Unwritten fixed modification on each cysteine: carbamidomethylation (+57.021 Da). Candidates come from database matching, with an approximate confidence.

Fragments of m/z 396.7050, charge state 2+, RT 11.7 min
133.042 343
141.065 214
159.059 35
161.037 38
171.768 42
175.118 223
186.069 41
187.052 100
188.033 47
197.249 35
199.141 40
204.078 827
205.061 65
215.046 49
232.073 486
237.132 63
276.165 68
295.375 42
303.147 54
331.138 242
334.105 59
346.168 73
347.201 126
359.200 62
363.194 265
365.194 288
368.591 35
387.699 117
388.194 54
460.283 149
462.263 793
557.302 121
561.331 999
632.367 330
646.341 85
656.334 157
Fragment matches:
mz,ion
175.118,y1
363.194,y3
462.263,y4
561.331,y5
632.367,y6
232.073,b2
331.138,b3
346.168,y3-NH3
133.042,a1
204.078,a2
303.147,a3
387.699,p-H2O++
199.141,int VV
Candidate: CAVVTSR
Posterior probability: 99%
Runners-up: none close
Calculated monoisotopic mass: 791.3960 Da; Precursor mass error: -0.7 ppm; Share of listed intensity explained: 71%; Bonds covered: 5 of 6; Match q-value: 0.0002; Neutral mass: 791.395 Da; Stretches of unproven order: T5-S6

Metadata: The peptides result from digestion with trypsin. Precursors were fragmented using HCD; instrument: Orbitrap Exploris 480.